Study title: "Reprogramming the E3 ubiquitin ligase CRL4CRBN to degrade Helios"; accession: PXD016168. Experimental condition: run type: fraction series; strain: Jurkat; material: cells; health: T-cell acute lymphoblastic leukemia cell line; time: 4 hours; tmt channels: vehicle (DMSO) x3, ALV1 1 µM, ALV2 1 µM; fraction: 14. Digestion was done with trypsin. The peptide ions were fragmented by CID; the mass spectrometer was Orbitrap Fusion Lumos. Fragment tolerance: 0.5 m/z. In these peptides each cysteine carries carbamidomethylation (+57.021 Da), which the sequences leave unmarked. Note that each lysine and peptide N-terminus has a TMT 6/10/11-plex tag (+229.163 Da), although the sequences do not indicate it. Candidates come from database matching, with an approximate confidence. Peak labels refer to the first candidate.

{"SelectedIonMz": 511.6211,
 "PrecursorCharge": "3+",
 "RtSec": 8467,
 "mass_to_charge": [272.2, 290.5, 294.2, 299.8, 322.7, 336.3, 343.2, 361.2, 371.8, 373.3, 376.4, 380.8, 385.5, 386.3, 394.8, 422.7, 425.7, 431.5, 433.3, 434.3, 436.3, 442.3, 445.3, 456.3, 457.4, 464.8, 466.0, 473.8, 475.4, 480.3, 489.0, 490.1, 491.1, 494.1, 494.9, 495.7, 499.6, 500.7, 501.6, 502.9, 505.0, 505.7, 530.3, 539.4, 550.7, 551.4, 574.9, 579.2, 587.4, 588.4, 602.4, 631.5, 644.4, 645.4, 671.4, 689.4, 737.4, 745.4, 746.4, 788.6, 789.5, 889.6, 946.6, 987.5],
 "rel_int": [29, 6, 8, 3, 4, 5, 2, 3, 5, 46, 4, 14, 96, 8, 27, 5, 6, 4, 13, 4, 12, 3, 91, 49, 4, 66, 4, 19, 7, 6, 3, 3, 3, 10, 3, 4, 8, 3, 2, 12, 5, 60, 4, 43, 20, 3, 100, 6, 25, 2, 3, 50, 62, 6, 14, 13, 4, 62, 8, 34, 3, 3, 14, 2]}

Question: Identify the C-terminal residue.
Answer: Arginine (R).

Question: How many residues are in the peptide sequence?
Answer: Length: 12 residues.

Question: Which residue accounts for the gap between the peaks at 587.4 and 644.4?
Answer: Gap: 57.0 | Match: glycine (G) | Residue mass: 57.0

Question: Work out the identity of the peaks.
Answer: 272.2 -> y2 +PR; 385.5 -> y3 +L; 456.3 -> y4 +A; 587.4 -> y5 +M; 294.2 -> y5^2+; 644.4 -> y6 +G; 322.7 -> y6^2+; 745.4 -> y7 +T; 373.3 -> y7^2+; 343.2 -> b1 +L; 442.3 -> b2 +V; 602.4 -> b3 +C; 689.4 -> b4 +S; 788.6 -> b5 +V; 394.8 -> b5^2+; 889.6 -> b6 +T; 445.3 -> b6^2+; 946.6 -> b7 +G; 473.8 -> b7^2+; 539.4 -> b8^2+ +M; 574.9 -> b9^2+ +A; 631.5 -> b10^2+ +L; 671.4 -> b4-H2O; 436.3 -> b6-H2O^2+; 464.8 -> b7-H2O^2+; 505.7 -> prec-H2O^3+; 457.4 -> y4 isotope; 588.4 -> y5 isotope; 645.4 -> y6 isotope; 746.4 -> y7 isotope; 789.5 -> b5 isotope

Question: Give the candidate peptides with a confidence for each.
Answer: LVCSVTGMALPR - almost certain

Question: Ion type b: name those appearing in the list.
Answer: b1, b2, b3, b4, b5, b6, b7, b8, b9 and b10.

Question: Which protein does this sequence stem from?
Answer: Recombining binding protein suppressor of hairless (RBPJ, Q06330), residues 250 to 261.

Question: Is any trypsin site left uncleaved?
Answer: None.

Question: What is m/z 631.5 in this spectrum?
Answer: The peak at m/z 631.5 is assigned to b10^2+, which represents the first 10 residues (LVCSVTGMAL), charge 2+.